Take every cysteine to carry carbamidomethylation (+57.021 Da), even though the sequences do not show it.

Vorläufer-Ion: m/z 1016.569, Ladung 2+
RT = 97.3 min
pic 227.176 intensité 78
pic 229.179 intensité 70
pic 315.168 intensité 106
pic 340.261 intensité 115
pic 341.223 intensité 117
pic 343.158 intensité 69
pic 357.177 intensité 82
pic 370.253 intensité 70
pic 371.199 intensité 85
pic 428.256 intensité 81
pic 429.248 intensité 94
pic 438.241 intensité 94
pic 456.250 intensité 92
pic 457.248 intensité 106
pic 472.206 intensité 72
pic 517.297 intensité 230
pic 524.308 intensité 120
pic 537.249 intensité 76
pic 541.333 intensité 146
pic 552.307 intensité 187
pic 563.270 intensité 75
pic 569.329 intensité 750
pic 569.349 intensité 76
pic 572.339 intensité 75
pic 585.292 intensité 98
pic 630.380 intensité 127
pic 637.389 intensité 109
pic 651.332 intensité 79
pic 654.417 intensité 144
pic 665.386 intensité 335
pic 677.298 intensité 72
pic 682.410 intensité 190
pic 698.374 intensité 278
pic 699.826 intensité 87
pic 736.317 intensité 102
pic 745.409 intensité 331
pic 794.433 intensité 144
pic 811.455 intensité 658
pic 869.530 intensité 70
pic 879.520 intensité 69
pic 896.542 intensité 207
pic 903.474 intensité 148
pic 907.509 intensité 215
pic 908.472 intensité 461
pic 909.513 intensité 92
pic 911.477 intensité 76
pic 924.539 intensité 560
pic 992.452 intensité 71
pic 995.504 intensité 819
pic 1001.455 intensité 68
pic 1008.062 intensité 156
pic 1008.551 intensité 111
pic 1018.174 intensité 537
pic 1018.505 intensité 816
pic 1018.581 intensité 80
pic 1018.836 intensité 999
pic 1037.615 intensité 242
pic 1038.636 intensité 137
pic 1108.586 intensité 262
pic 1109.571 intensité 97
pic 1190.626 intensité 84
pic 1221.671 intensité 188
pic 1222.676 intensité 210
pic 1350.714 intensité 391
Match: ILLNDIELLSYDIEQLK (prob. 65%); ILLNDIELISYDIEQLK (prob. 30%)
Peak identities, taking the likeliest candidate: 995.504 is y8; 569.329 is b5; 811.455 is b7; 924.539 is b8; 908.472 is y7; 1350.714 is y11; 665.386 is b6-NH3; 745.409 is y6; 1108.586 is y9; 1037.615 is b9; 517.297 is y4; 907.509 is b8-NH3; 1222.676 is y10 isotope; 896.542 is a8; 682.410 is b6; 1221.671 is y10; 552.307 is b5-NH3; 903.474 is y15^2; 541.333 is a5; 654.417 is a6; 794.433 is b7-NH3; 630.380 is y5; 340.261 is b3; 227.176 is b2; 472.206 is internal NDIE; 343.158 is internal LND

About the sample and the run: The sample was sourced from Adineta vaga. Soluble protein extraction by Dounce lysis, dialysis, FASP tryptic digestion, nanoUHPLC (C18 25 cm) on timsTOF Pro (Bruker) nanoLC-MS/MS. Experimental condition: material: whole animal soluble protein extract. Proteolytic enzyme: trypsin. Spectra were acquired on timsTOF Pro.